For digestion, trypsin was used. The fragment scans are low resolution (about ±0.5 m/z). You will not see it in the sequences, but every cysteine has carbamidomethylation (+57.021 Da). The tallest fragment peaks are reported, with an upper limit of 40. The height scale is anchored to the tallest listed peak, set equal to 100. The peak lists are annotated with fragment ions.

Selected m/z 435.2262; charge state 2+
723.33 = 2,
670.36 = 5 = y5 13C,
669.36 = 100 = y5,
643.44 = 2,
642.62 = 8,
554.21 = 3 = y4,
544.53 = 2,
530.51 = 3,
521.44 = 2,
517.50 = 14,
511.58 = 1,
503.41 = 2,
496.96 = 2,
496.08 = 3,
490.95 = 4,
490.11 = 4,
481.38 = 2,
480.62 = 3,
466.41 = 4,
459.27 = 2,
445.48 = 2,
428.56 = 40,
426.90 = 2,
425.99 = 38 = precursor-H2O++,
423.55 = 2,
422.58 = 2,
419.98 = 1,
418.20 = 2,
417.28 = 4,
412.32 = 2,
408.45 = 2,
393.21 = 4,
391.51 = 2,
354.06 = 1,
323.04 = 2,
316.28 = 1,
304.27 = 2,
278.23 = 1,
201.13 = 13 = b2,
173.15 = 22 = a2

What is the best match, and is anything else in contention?
SIDYLMK (0.95)

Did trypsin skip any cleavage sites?
The peptide contains none.

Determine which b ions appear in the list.
b2.